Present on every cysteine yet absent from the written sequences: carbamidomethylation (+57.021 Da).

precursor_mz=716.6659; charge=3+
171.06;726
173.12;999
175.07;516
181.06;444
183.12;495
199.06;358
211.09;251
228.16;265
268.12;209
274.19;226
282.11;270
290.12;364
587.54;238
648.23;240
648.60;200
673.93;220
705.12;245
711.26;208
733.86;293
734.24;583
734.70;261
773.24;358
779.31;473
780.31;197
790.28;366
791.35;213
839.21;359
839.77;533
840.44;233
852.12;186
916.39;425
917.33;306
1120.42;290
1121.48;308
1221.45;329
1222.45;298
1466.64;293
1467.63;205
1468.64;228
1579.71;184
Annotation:
173.12  b2
175.07  y1
274.19  b3
290.12  y2
587.54  y16-H2O 3+ or y16-NH3 3+
648.23  y5
705.12  y12 2+
734.24  y13 2+
779.31  y6
780.31  y6 13C
790.28  y14 2+
839.21  y15 2+
916.39  y7
917.33  y7 13C
1120.42  y9
1221.45  y10
1222.45  y10 13C
1466.64  y13
1467.63  y13 13C
1579.71  y14
Shortlist:
1. TATPTPLGGMTGFHMQTEDR | firm
Formula: C90H142N26O31S2; Calculated mass: 2146.9776 Da; Precursor error: -0.8 ppm; Matched intensity: 53%; Species: Homo sapiens; Stretches of unproven order: T1-A2, P4-T5, G9-M10, G12-F13, Q16-E18

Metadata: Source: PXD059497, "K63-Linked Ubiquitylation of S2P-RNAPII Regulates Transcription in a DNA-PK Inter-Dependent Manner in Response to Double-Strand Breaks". The origin of the sample is Homo sapiens. The sample was digested using trypsin. Note that the data were acquired on Orbitrap Fusion Lumos with HCD fragmentation. Fragments were measured at unit resolution, so match them within 0.5 m/z.